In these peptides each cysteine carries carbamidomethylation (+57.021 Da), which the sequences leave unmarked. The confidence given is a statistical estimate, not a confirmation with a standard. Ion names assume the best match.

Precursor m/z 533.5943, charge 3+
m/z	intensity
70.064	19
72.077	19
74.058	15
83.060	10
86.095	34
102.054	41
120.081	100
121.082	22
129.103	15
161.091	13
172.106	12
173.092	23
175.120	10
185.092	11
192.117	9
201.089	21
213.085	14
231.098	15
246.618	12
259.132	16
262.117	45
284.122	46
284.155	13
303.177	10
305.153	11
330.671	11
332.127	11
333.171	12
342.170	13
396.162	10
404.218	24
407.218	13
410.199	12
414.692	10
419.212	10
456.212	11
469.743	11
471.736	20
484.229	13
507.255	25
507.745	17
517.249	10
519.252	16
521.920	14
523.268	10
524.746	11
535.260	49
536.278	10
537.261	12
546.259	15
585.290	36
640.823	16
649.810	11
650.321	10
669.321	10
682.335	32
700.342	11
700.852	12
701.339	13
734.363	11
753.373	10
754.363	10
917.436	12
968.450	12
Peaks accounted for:
70.06,immonium P
86.10,immonium L/I
120.08,immonium F
121.08,immonium F M+1
175.12,y1
259.13,y4-H2O++
262.12,b2
284.12,int. PDA
303.18,y2
404.22,y3
517.25,y4-H2O
535.26,y4
546.26,b5-NH3
669.32,y12++
682.34,y5
753.37,y6
917.44,b9
Proposed sequence: FNLSTPDAAFMTQR (confidence 99%)
Modified residues: none
Formula: C70H107N19O22S
Calculated monoisotopic mass: 1597.7559 Da
Share of listed intensity explained: 41%
Bonds covered: 7 of 13
From protein: ABC transporter substrate-binding protein (oppA, I3R5P9)
Protein's organism: Haloferax mediterranei
Stretches of unproven order: F1-N2, L3-A8

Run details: The sample was taken from Haloferax mediterranei ATCC 33500. Conditions of this sample: strain: R-4 (ATCC 33500); material: membrane fraction (detergent micelles); genotype: wild type; treatment: anaerobic with 50 mM nitrate (denitrifying); time: 6 days anaerobic incubation; medium: 20% salt water with 0.5% yeast extract; extract: Triton X-100 solubilised membrane proteins; method: reversed-phase peptide LC, positive ESI QTOF, Auto MS/MS. The proteins underwent trypsin digestion. Tandem mass spectra were obtained by CID.